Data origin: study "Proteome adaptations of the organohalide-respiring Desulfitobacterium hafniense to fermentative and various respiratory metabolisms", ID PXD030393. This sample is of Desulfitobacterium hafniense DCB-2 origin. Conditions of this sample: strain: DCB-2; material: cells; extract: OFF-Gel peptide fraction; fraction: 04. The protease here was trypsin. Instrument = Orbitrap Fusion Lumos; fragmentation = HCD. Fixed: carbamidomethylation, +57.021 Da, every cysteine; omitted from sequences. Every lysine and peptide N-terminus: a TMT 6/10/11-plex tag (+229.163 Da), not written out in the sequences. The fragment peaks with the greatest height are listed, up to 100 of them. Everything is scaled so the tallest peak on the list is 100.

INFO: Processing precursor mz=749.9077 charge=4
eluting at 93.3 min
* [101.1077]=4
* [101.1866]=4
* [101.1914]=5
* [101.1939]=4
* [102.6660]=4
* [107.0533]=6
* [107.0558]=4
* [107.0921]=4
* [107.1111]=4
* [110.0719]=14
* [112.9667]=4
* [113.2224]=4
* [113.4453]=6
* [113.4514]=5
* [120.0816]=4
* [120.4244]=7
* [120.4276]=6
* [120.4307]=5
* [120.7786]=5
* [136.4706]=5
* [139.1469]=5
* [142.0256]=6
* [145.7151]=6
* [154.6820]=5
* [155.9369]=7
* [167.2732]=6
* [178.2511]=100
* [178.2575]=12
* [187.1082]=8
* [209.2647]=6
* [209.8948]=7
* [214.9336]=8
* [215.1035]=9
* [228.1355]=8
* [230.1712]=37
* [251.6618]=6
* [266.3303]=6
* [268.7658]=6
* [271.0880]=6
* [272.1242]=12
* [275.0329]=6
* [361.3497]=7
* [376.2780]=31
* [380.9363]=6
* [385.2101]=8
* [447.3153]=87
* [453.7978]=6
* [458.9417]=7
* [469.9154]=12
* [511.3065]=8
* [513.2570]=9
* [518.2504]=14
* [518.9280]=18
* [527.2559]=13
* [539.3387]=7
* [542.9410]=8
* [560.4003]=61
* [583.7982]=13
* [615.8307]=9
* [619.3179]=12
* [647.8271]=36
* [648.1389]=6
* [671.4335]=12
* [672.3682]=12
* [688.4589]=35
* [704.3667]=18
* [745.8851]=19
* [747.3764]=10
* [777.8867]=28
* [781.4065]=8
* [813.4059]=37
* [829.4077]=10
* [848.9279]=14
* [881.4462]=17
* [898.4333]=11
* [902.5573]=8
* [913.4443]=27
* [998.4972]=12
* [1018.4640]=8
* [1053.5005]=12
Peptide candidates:
1. HSM(ox)EVSHLAGLM(ox)AAELGVDVQLAK: 99%
Modifications: oxidation on M3 and oxidation on M12
Formula: C124[13C]8H220N32[15N]2O40S2
Calculated mass: 2995.5877 Da
Precursor mass error: +4.7 ppm
Backbone bonds with an ion: 16 of 23
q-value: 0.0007
Organism: Desulfitobacterium hafniense
Measured neutral mass: 2995.602 Da
Ions assigned:
mz,ion
376.2780,y1
447.3153,y2
560.4003,y3
688.4589,y4
902.5573,y6
829.4077,b5
1053.5005,b7
527.2559,b7 2+
583.7982,b8 2+
619.3179,b9 2+
647.8271,b10 2+
704.3667,b11 2+
469.9154,b11 3+
777.8867,b12 2+
518.9280,b12 3+
813.4059,b13 2+
848.9279,b14 2+
913.4443,b15 2+
998.4972,b17 2+
671.4335,y4-NH3
898.4333,b6-H2O
518.2504,b7-H2O 2+
187.1082,int VS
215.1035,int VD
228.1355,int VQ
272.1242,int AAE
385.2101,int AAEL
110.0719,Imm-H
230.1712,intact tag